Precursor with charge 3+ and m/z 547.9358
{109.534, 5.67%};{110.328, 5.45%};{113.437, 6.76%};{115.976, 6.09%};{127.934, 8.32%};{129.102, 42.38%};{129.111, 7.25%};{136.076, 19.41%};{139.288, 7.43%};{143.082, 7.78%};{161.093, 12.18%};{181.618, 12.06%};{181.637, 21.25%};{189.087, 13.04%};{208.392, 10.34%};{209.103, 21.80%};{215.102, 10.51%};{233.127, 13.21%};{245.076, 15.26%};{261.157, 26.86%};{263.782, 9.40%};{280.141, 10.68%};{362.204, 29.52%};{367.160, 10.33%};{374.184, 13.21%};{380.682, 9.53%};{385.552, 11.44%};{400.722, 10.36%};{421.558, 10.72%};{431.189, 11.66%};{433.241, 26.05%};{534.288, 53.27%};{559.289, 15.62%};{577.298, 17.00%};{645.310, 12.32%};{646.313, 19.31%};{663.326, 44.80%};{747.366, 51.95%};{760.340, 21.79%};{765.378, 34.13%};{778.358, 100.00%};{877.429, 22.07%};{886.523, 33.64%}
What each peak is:
261.16,y2 +NK
362.20,y3 +T
433.24,y4 +A
534.29,y5 +T
663.33,y6 +E
778.36,y7 +D
877.43,y8 +V
189.09,b2 +TS
577.30,b5 +KPY
765.38,b7 +ST
129.10,y1-H2O
760.34,y7-H2O
380.68,y7-H2O²⁺
559.29,b5-H2O
646.31,b6-H2O
747.37,b7-H2O
374.18,b7-H2O²⁺
161.09,a2
215.10,internal VD
245.08,internal DE
136.08,immonium Y
Peptide candidates:
  TSKPYSTVDETATNK | 99%
Modifications: none; Formula: C69H112N18O28; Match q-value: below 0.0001

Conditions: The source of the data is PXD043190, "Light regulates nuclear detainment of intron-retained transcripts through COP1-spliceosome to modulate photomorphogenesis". Sample: Arabidopsis thaliana. Recorded for this sample: genotype: DCS2 overexpression (YFP tag); treatment: immunoprecipitation bait DCS2 (YFP tag). Cleavage enzyme: trypsin. Which instrument and fragmentation? Orbitrap Fusion and HCD.